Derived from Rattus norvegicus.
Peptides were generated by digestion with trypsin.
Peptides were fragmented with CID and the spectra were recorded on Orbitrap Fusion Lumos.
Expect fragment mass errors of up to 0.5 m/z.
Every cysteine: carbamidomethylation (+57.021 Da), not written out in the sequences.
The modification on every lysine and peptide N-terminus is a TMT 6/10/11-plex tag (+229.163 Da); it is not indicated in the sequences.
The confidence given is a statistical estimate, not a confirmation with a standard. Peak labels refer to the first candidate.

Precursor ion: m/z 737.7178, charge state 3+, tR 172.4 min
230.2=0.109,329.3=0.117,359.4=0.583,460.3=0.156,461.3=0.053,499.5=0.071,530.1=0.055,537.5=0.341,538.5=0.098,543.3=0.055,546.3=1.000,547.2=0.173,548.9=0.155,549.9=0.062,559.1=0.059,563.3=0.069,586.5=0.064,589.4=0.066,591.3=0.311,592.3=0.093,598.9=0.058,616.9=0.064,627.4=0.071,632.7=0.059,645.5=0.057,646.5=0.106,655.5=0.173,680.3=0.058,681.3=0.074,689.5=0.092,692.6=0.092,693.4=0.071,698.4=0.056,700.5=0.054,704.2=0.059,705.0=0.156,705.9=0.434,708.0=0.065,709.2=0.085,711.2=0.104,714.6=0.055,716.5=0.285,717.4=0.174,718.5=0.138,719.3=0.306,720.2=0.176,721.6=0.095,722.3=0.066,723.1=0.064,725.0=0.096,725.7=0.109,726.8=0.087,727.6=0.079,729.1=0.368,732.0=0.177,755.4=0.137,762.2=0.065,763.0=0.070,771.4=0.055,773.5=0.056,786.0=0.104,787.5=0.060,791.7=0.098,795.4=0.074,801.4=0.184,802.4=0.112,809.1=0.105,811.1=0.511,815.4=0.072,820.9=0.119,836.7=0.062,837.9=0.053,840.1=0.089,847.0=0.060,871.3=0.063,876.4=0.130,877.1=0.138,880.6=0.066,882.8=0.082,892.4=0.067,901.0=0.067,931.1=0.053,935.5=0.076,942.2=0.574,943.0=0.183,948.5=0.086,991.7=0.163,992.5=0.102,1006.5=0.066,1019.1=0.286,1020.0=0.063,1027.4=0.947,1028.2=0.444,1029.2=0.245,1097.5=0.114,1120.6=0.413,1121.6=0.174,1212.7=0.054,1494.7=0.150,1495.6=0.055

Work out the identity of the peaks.
  329.3 b1
  359.4 y4++
  460.3 b2
  461.3 b2 13C
  546.3 y7++
  563.3 a3
  591.3 b3
  592.3 b3 13C
  681.3 b10-H2O++
  700.5 y4-NH3
  705.9 y10++
  732.0 parent-H2O+++
  801.4 b5
  802.4 b5 13C
  811.1 y12++
  876.4 y13++
  942.2 y14++
  948.5 b6
  1019.1 b14++
  1120.6 b8
  1121.6 b8 13C
  1494.7 b11
  1495.6 b11 13C

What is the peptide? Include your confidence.
VMMPLFGDQMDNAKR, very high, 99%

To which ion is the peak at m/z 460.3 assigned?
That peak, m/z 460.3, is b2: the first 2 residues (VM), charge 1+.